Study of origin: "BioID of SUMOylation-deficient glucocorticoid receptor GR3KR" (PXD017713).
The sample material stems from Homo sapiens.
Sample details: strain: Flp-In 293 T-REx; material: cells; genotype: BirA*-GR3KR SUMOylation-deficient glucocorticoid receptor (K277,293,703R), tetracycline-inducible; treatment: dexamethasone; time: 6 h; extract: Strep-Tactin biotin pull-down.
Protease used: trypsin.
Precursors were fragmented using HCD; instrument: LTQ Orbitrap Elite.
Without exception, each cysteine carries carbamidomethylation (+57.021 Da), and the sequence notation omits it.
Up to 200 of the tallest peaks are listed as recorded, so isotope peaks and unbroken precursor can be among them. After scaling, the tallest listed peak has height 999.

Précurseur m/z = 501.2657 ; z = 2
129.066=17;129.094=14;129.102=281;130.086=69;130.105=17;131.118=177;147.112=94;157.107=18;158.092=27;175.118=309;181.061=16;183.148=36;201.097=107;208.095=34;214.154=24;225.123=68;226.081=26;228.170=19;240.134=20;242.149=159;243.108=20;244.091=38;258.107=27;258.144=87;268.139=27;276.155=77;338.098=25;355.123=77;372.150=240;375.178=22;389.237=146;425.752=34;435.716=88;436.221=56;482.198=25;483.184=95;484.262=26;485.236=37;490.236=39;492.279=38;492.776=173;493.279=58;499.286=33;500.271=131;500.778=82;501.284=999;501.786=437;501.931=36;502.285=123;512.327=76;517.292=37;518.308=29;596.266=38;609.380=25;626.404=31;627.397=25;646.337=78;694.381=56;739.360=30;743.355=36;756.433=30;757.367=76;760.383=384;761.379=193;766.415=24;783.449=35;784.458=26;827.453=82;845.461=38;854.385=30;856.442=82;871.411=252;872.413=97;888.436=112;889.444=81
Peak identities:
y1	147.112
y2	276.155
y3	389.237
y4	517.292
y5	646.337
y6	760.383
y7	888.436
b2	242.149
b4	485.236
y1-H2O	129.102
y1-NH3	130.086
y2-H2O	258.144
y4-H2O	499.286
y6-NH3	743.355
y7-NH3	871.411
y7-H2O++	435.716
b2-NH3	225.123
b5-NH3	596.266
a2	214.154
internal NE-H2O	226.081
internal QN	243.108
internal NE	244.091
internal EQ	258.107
internal QNE	372.150
y1-H2O isotope	130.105
y7-H2O++ isotope	436.221
y7-NH3 isotope	872.413
y7 isotope	889.444
Peptide call: IQNEQLEK
Certainty: 0.99
Chemical formula: C42H72N12O16; Calculated mass: 1000.5189 Da; Precursor mass error: -2.1 ppm; Explained intensity: 40%; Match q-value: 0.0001; Source protein: Nucleoprotein TPR (TPR, P12270); Protein positions: 692-699; Precursor neutral mass: 1000.517 Da; Stretches of unproven order: none